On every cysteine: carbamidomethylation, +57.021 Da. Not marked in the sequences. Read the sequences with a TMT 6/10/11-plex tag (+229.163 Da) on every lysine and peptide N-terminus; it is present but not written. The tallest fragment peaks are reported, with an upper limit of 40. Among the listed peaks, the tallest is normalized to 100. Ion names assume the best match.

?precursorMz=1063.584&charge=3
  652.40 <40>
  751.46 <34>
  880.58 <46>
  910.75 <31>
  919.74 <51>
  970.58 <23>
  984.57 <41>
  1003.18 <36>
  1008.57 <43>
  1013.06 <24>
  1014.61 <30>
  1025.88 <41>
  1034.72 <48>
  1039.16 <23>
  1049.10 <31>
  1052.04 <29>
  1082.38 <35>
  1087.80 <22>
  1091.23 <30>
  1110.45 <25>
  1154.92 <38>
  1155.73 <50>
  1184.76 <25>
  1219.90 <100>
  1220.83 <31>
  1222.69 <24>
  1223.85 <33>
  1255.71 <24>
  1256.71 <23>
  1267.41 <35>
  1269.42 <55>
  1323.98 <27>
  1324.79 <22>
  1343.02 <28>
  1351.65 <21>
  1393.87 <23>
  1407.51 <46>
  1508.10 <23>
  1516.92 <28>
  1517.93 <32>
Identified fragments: -
Peptide call: no confident match

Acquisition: Sample from Homo sapiens. Proteins were proteolysed with trypsin. Precursors were fragmented using CID; instrument: Orbitrap Fusion Lumos. Fragment masses are of low resolution, good to about 0.5 m/z.